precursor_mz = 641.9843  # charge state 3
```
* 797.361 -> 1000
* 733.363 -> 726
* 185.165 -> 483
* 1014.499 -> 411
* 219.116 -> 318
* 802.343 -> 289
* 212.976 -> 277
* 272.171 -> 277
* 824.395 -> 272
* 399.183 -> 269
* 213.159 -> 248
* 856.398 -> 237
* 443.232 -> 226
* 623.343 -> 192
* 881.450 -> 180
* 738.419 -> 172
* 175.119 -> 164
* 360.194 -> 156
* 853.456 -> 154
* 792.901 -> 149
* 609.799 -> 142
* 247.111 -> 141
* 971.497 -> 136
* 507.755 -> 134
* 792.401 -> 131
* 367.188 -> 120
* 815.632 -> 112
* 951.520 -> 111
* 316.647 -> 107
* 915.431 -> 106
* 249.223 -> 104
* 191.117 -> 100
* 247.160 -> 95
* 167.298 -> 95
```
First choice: VLSRPNAM[+15.9949]ELPSM[+15.9949]YQR [90%]
Matched intensity: 55%; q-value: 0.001; From protein: Prohibitin-2 (PHB2, Q2HJ97); Taxon: Bos taurus; Measured neutral mass: 1922.931 Da; Order taken from the database: V1-L2, S3-A7, P11-Q15
Peak annotations:
175.12: y1
797.36: y6
399.18: y6^2
856.40: y14^2
213.16: b2
738.42: b7
443.23: b8^2
1014.50: b9
507.76: b9^2
733.36: y6-64
824.40: y14-64^2
185.17: a2

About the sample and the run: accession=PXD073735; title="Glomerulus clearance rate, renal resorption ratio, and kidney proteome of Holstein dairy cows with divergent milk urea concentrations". The sample was prepared from Bos taurus. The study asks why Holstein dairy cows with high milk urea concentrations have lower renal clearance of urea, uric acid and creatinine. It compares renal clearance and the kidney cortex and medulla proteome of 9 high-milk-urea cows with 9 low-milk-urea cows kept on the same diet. The sample: strain: German Holstein; material: kidney cortex and medulla; medium: total mixed ration, 15% crude protein. The proteins underwent trypsin digestion. The instrument used was Q Exactive HF.